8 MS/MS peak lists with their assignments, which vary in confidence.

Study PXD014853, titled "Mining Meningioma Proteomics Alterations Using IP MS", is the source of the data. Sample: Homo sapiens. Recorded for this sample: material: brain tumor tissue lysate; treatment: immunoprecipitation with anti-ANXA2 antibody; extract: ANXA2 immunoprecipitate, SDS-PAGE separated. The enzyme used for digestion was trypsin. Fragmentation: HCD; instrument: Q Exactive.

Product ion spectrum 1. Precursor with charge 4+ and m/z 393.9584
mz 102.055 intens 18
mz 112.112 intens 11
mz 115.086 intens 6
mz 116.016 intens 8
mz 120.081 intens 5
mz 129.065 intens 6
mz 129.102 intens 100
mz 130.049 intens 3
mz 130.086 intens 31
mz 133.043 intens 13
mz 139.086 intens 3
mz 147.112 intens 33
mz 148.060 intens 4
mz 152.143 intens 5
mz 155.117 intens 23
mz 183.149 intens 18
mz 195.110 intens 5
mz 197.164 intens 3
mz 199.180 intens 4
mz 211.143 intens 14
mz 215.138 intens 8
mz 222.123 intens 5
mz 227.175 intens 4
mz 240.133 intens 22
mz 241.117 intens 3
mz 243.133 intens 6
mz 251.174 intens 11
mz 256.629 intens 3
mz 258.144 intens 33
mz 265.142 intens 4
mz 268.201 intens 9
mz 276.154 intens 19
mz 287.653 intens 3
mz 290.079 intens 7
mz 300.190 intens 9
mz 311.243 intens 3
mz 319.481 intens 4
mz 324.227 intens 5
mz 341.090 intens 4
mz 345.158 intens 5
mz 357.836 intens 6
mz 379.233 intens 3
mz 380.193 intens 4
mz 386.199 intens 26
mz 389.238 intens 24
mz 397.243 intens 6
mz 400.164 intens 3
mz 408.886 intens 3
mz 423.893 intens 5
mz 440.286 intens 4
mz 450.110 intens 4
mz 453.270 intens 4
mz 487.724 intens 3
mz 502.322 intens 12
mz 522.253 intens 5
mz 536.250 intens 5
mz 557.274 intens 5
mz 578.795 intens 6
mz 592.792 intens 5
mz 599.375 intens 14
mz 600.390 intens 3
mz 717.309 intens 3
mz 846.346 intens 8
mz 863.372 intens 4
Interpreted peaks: 147.112 (y1), 276.154 (y2), 389.238 (y3), 502.322 (y4), 599.375 (y5), 300.190 (y5^2), 268.201 (b2), 397.243 (b3), 557.274 (b4), 717.309 (b5), 846.346 (b6), 487.724 (b7^2), 536.250 (b8^2), 357.836 (b8^3), 592.792 (b9^2), 129.102 (y1-H2O), 130.086 (y1-NH3), 258.144 (y2-H2O), 251.174 (b2-NH3), 379.233 (b3-H2O), 112.112 (a1), 324.227 (int. PLL), 450.110 (int. EC(cam)C(cam)), 453.270 (int. PLLE), 102.055 (imm(E)), 133.043 (imm(C(cam)))
ID: (+26)-LKEC(cam)C(cam)EKPLLEK
Probability correct: 0.85
Not ruled out: none close
Modified residues: an acetaldehyde adduct on the N-terminus, carbamidomethylation on C4 and carbamidomethylation on C5 | Monoisotopic mass: 1571.8051 Da | From protein: Albumin (ALB, P02768) | Position in protein: 299-310 | Organism: Homo sapiens | Stretches of unproven order: L1-K2

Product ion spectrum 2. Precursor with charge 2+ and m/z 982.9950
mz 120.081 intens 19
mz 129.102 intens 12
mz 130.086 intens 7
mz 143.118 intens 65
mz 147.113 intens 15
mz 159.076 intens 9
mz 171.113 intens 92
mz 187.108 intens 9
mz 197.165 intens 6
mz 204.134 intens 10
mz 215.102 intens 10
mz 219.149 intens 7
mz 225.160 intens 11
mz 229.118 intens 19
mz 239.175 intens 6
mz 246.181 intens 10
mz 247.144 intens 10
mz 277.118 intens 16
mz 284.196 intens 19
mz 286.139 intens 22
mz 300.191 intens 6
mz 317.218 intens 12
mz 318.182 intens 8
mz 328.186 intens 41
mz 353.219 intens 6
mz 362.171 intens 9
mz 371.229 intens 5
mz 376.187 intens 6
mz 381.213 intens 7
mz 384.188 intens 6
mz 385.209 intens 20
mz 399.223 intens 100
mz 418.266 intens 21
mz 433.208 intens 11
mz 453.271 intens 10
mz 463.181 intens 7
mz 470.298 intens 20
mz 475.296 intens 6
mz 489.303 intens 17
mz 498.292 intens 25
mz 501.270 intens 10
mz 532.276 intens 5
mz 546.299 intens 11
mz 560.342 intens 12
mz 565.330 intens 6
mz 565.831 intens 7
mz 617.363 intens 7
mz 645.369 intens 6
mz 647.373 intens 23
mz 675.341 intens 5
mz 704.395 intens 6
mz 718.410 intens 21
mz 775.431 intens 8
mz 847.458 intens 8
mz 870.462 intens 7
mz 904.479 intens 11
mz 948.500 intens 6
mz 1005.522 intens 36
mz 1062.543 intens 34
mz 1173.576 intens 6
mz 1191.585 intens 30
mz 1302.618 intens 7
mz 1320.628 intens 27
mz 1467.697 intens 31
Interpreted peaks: 147.113 (y1), 246.181 (y2), 317.218 (y3), 418.266 (y4), 489.303 (y5), 560.342 (y6), 647.373 (y7), 718.410 (y8), 847.458 (y9), 948.500 (y10), 1005.522 (y11), 1191.585 (y12), 1320.628 (y13), 1467.697 (y14), 171.113 (b2), 284.196 (b3), 399.223 (b4), 498.292 (b5), 129.102 (y1-H2O), 130.086 (y1-NH3), 300.191 (y3-NH3), 1173.576 (y12-H2O), 1302.618 (y13-H2O), 381.213 (b4-H2O), 143.118 (a2), 371.229 (a4), 470.298 (a5), 159.076 (int. GT), 187.108 (int. DV-CO), 215.102 (int. DV), 219.149 (int. VF-CO), 229.118 (int. LD), 247.144 (int. VF), 277.118 (int. FE), 328.186 (int. VLD), 362.171 (int. DVF), 376.187 (int. VFE), 463.181 (int. FEE(cam)), 120.081 (imm(F))
ID: AVLDVFEE(cam)GTEASAATAVK
Probability correct: 0.60
Not ruled out: AVLDVFEEGTE(cam)ASAATAVK, probability 0.10
Localization is not certain.

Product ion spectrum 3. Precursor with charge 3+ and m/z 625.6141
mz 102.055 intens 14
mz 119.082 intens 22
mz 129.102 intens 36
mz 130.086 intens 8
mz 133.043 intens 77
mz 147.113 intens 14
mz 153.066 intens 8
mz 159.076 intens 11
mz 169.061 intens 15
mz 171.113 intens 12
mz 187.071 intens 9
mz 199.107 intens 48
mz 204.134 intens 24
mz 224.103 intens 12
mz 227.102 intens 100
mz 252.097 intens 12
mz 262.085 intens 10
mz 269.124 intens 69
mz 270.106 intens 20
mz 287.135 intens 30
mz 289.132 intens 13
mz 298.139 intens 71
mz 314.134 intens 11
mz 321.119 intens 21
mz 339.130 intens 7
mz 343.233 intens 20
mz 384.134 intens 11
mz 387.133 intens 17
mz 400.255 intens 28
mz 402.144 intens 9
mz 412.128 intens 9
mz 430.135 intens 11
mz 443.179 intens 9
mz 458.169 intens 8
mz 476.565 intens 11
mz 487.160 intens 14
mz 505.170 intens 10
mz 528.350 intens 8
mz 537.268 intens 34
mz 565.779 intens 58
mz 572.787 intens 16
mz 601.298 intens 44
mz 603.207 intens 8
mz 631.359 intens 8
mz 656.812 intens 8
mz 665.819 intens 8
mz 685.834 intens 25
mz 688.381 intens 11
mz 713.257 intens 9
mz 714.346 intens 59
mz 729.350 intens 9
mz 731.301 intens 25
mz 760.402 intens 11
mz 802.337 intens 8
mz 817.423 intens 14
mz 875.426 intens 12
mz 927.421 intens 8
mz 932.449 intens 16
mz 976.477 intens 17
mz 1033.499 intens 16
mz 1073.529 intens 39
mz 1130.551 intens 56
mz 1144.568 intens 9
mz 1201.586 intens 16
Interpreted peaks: 147.113 (y1), 343.233 (y3), 528.350 (y4), 688.381 (y5), 817.423 (y6), 932.449 (y7), 1033.499 (y8), 1130.551 (y9), 565.779 (y9^2), 1201.586 (y10), 601.298 (y10^2), 665.819 (y11^2), 714.346 (y12^2), 187.071 (b2), 129.102 (y1-H2O), 130.086 (y1-NH3), 656.812 (y11-H2O^2), 169.061 (b2-H2O), 270.106 (b3-H2O), 430.135 (b4-H2O), 102.055 (a1), 159.076 (a2), 298.139 (int. PEA), 314.134 (int. PTD), 387.133 (int. C(cam)PE), 443.179 (int. PTDE), 458.169 (int. C(cam)PEA), 603.207 (int. PTDEC(cam)), 133.043 (imm(C(cam)))
ID: EGTC(cam)PEAPTDEC(cam)K(cam)PVK
Probability correct: 0.55
Not ruled out: EGTC(cam)PEAPTDE(cam)C(cam)KPVK, probability 0.05; EGTC(cam)PE(cam)APTDEC(cam)KPVK, probability 0.05
Localization is not certain.

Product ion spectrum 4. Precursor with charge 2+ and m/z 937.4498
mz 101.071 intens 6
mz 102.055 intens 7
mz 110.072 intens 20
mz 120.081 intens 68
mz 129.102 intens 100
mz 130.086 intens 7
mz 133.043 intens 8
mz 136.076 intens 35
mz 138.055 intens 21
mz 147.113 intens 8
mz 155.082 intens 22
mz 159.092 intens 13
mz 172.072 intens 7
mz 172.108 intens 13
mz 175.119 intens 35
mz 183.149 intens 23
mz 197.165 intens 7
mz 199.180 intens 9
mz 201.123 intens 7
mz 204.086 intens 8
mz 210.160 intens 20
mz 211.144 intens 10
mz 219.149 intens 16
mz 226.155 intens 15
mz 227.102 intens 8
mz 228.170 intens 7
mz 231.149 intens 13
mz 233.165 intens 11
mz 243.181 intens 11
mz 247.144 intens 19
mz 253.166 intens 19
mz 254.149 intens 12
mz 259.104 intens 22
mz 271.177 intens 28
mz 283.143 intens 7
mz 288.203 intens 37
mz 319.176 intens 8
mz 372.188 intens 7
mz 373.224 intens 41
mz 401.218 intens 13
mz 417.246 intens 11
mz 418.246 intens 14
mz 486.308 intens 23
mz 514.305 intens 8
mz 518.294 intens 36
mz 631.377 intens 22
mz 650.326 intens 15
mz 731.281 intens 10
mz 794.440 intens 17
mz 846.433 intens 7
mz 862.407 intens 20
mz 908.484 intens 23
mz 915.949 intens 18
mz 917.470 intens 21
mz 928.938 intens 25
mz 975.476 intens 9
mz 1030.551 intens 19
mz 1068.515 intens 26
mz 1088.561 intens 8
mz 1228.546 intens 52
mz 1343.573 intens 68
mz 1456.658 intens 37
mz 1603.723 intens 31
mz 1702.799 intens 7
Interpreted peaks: 175.119 (y1), 288.203 (y2), 417.246 (y3), 518.294 (y4), 631.377 (y5), 794.440 (y6), 908.484 (y7), 1068.515 (y8), 1228.546 (y9), 1343.573 (y10), 1456.658 (y11), 1603.723 (y12), 1702.799 (y13), 172.108 (b1), 271.177 (b2), 418.246 (b3), 253.166 (b2-H2O), 254.149 (b2-NH3), 401.218 (b3-NH3), 514.305 (b4-NH3), 243.181 (a2), 928.938 (prec-NH3^2), 219.149 (int. VF-CO), 247.144 (int. VF), 102.055 (imm(E)), 120.081 (imm(F)), 133.043 (imm(C(cam))), 136.076 (imm(Y))
ID: (carb)-KVFLDC(cam)C(cam)NYITELR
Probability correct: 0.90
Not ruled out: none close
Modified residues: carbamylation on the N-terminus, carbamidomethylation on C6 and carbamidomethylation on C7 | Monoisotopic mass: 1872.8862 Da | From protein: Complement C3 (C3, P01024) | Position in protein: 722-735 | Organism: Homo sapiens | Stretches of unproven order: none

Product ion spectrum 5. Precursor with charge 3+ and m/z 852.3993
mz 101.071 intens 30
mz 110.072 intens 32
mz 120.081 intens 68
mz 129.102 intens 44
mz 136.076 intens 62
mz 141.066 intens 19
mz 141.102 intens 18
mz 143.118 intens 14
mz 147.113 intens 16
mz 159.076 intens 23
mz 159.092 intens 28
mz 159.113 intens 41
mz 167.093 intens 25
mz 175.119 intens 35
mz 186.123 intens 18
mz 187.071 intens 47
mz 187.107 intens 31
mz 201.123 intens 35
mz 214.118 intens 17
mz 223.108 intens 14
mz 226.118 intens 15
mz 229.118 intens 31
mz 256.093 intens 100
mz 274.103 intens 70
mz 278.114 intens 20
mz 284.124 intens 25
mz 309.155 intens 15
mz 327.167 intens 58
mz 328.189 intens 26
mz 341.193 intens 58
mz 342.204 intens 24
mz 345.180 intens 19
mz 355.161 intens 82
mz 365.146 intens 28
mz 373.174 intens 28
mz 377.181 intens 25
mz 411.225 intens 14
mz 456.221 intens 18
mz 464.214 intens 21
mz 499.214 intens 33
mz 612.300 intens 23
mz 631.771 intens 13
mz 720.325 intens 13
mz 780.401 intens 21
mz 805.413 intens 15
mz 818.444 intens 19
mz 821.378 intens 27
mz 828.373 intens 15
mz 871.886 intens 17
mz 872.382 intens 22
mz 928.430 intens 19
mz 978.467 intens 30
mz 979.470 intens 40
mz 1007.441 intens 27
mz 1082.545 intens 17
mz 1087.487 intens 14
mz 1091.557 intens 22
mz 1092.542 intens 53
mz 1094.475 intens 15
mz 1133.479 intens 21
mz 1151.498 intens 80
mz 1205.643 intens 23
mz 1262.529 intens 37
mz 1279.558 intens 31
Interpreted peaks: 147.113 (y1), 341.193 (y2), 456.221 (y3), 720.325 (y5), 821.378 (y6), 1007.441 (y8), 1094.475 (y9), 1151.498 (y10), 1279.558 (y11), 828.373 (y14^2), 871.886 (y15^2), 928.430 (y16^2), 187.071 (b2), 274.103 (b3), 373.174 (b4), 129.102 (y1-H2O), 1133.479 (y10-H2O), 1262.529 (y11-NH3), 631.771 (y11-NH3^2), 256.093 (b3-H2O), 355.161 (b4-H2O), 159.076 (a2), 345.180 (a4), 159.113 (int. SV-CO), 186.123 (int. NV-CO), 187.107 (int. SV), 201.123 (int. LS), 214.118 (int. NV), 229.118 (int. DL), 278.114 (int. YN), 328.189 (int. VDL), 342.204 (int. DLL), 365.146 (int. SYN), 377.181 (int. YNV), 464.214 (int. SYNV), 101.071 (imm(Q)), 110.072 (imm(H)), 136.076 (imm(Y)), 872.382 (y15^2 13C)
ID: ADSVVDLLSYNVQGSGETTYDH(cam)K
Probability correct: 0.90
Not ruled out: none close
Modified residues: carbamidomethylation on H22 | Monoisotopic mass: 2554.1823 Da | From protein: Apolipoprotein B-100 (APOB, P04114) | Position in protein: 1393-1415 | Organism: Homo sapiens | Stretches of unproven order: A1-D2, V5-L7, Y10-V12, G16-E17, T19-Y20

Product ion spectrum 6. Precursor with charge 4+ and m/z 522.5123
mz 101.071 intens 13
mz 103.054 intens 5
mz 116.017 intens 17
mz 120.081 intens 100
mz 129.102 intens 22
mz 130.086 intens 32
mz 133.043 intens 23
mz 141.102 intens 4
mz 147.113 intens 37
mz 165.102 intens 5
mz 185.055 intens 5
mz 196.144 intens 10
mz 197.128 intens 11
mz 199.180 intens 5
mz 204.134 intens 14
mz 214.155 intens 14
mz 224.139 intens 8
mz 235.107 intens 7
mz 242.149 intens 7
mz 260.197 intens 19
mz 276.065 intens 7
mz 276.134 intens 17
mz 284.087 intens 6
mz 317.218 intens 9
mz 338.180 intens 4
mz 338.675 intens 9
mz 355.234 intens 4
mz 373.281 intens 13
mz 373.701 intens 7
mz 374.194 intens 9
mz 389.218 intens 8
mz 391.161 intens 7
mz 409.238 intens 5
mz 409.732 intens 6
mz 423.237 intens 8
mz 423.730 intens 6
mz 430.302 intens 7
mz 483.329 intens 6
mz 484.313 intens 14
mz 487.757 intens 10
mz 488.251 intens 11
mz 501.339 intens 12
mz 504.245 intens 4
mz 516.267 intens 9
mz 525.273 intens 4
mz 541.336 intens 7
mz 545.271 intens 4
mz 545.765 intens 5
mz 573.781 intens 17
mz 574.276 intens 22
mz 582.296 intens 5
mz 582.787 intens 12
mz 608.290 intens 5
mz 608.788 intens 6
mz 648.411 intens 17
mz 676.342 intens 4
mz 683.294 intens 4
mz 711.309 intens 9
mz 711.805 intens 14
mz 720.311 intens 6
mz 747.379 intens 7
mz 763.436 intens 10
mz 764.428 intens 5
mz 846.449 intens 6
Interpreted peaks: 147.113 (y1), 260.197 (y2), 373.281 (y3), 501.339 (y4), 648.411 (y5), 763.436 (y6), 242.149 (b2), 525.273 (b9^2), 582.787 (b10^2), 720.311 (b12^2), 129.102 (y1-H2O), 130.086 (y1-NH3), 483.329 (y4-H2O), 484.313 (y4-NH3), 224.139 (b2-H2O), 676.342 (b5-NH3), 338.180 (b5-H2O^2), 338.675 (b5-NH3^2), 747.379 (b6-NH3), 373.701 (b6-H2O^2), 374.194 (b6-NH3^2), 846.449 (b7-NH3), 423.237 (b7-H2O^2), 423.730 (b7-NH3^2), 487.757 (b8-H2O^2), 488.251 (b8-NH3^2), 516.267 (b9-H2O^2), 573.781 (b10-H2O^2), 574.276 (b10-NH3^2), 711.309 (b12-H2O^2), 711.805 (b12-NH3^2), 101.071 (a1), 214.155 (a2), 276.065 (int. DC(cam)), 276.134 (int. FQ), 355.234 (int. QLL), 389.218 (int. FQL), 391.161 (int. DFQ), 504.245 (int. DFQL), 120.081 (imm(F)), 133.043 (imm(C(cam)))
ID: QLKEH(cam)AVEGDC(cam)DFQLLK
Probability correct: 0.45
Not ruled out: QLKE(cam)HAVEGDC(cam)DFQLLK, probability 0.15; QLK(cam)EHAVEGDC(cam)DFQLLK, probability 0.10
Localization is not certain.

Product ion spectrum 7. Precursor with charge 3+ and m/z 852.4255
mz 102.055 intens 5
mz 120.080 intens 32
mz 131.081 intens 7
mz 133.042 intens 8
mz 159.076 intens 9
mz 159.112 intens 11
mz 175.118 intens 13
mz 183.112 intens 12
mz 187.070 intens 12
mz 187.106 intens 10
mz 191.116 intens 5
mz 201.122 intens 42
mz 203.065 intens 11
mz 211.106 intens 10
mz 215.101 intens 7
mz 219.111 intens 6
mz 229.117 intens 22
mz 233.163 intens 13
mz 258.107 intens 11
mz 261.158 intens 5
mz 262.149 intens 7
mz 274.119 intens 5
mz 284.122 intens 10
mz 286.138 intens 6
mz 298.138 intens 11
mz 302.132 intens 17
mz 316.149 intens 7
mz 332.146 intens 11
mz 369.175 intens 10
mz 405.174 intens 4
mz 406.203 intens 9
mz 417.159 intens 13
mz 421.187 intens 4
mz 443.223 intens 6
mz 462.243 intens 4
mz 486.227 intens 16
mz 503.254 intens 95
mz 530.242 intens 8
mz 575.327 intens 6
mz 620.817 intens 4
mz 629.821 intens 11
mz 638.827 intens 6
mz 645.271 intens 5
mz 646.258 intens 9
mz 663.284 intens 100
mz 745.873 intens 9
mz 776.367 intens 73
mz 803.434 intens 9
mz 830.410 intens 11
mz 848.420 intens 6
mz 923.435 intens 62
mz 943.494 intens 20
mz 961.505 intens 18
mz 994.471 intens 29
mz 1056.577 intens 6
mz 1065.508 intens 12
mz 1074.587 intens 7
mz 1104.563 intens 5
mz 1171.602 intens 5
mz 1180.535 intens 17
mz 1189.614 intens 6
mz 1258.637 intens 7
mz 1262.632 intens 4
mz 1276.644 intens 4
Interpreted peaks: 175.118 (y1), 262.149 (y2), 406.203 (y4), 503.254 (y5), 663.284 (y6), 332.146 (y6^2), 776.367 (y7), 923.435 (y8), 994.471 (y9), 1065.508 (y10), 1180.535 (y11), 229.117 (b2), 286.138 (b3), 848.420 (b8), 961.505 (b9), 1074.587 (b10), 1189.614 (b11), 1276.644 (b12), 638.827 (b12^2), 745.873 (b14^2), 486.227 (y5-NH3), 645.271 (y6-H2O), 646.258 (y6-NH3), 211.106 (b2-H2O), 369.175 (b4-H2O), 830.410 (b8-H2O), 943.494 (b9-H2O), 1056.577 (b10-H2O), 1171.602 (b11-H2O), 1258.637 (b12-H2O), 629.821 (b12-H2O^2), 102.055 (a1), 201.122 (a2), 131.081 (int. GT-CO), 159.076 (int. GT), 159.112 (int. SV-CO), 187.070 (int. DA), 187.106 (int. SV), 191.116 (int. AF-CO), 203.065 (int. DS), 215.101 (int. VD), 219.111 (int. AF), 233.163 (int. FI-CO), 258.107 (int. DAA), 261.158 (int. FI), 274.119 (int. IC(cam)), 284.122 (int. DSV-H2O), 298.138 (int. LDS-H2O), 302.132 (int. DSV), 316.149 (int. LDS), 405.174 (int. DAAF), 417.159 (int. DSVD), 421.187 (int. FIC(cam)), 462.243 (int. PH(cam)GI), 575.327 (int. PH(cam)GII), 120.080 (imm(F)), 133.042 (imm(C(cam)))
ID: EVGTPH(cam)GIILDSVDAAFIC(cam)PGSSR
Probability correct: 0.65
Not ruled out: none close

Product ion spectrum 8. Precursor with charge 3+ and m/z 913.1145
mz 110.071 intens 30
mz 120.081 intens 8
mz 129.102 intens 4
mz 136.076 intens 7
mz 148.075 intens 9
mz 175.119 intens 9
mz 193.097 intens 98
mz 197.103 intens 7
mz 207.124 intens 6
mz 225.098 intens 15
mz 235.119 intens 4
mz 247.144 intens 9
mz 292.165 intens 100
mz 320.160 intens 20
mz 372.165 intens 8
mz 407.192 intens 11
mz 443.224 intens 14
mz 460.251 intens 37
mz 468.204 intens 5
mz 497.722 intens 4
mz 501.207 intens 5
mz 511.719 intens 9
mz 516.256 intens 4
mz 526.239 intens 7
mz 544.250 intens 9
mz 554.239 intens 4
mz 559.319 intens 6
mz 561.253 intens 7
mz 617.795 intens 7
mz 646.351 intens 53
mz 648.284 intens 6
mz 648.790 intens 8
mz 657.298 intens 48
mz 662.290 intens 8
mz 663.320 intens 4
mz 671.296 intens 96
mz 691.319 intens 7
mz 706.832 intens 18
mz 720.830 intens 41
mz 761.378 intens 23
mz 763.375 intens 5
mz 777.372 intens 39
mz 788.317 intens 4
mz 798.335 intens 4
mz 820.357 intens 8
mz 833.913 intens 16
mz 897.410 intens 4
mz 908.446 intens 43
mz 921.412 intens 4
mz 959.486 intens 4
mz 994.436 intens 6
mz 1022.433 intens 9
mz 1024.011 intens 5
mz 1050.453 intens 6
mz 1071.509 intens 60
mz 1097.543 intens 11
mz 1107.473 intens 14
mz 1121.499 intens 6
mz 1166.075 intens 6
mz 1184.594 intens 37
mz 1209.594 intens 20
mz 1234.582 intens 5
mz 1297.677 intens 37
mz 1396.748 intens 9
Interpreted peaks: 175.119 (y1), 460.251 (y4), 559.319 (y5), 646.351 (y6), 761.378 (y7), 908.446 (y8), 1071.509 (y9), 1184.594 (y10), 1297.677 (y11), 1396.748 (y12), 959.486 (y17^2), 1024.011 (y18^2), 1097.543 (y19^2), 1166.075 (y20^2), 1209.594 (y21^2), 320.160 (b2), 407.192 (b3), 544.250 (b4), 691.319 (b5), 820.357 (b6), 921.412 (b7), 1050.453 (b8), 1107.473 (b9), 554.239 (b9^2), 671.296 (b11^2), 720.830 (b12^2), 777.372 (b13^2), 833.913 (b14^2), 443.224 (y4-NH3), 526.239 (b4-H2O), 662.290 (b11-H2O^2), 193.097 (a1), 292.165 (a2), 516.256 (a4), 663.320 (a5), 197.103 (int. SH-CO), 207.124 (int. PH-CO), 225.098 (int. SH), 235.119 (int. PH), 372.165 (int. SHF), 501.207 (int. SHFE), 110.071 (imm(H)), 120.081 (imm(F)), 136.076 (imm(Y))
ID: (cam)-YVSHFETEGPHVLLYFDSVPTSR
Probability correct: 0.70
Not ruled out: none close